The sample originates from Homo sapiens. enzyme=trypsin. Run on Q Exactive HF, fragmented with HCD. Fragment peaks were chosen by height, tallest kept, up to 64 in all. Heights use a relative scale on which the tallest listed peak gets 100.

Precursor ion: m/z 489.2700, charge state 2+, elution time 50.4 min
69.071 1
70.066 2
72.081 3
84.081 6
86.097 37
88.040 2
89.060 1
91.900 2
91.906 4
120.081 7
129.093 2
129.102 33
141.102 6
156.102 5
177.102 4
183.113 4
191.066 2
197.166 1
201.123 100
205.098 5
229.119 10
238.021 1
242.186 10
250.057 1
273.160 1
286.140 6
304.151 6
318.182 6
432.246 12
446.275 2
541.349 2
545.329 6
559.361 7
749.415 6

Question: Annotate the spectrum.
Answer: y_1 (191.066), y_2 (304.151), y_3 (432.246), y_4 (545.329), y_6 (749.415), b_2 (229.119), b_3 (286.140), a_1 (88.040), a_2 (201.123), GF-CO internal (177.102), GF internal (205.098), IK internal (242.186), IGF internal (318.182), GFIK internal (446.275), immonium K-NH3 (84.081), immonium L/I (86.097), immonium F (120.081)

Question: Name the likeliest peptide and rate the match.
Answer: DIGFIKLD(+57.02)
Reliability: good, 90%
Runners-up: -

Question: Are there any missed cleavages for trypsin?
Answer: Missed cleavage count: 1; located after K6.

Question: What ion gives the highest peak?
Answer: m/z 201.123 is a_2: the first 2 residues (DI), charge 1+, minus CO.

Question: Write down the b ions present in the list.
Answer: b2 and b3.

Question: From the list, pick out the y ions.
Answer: y1, y2, y3, y4 and y6.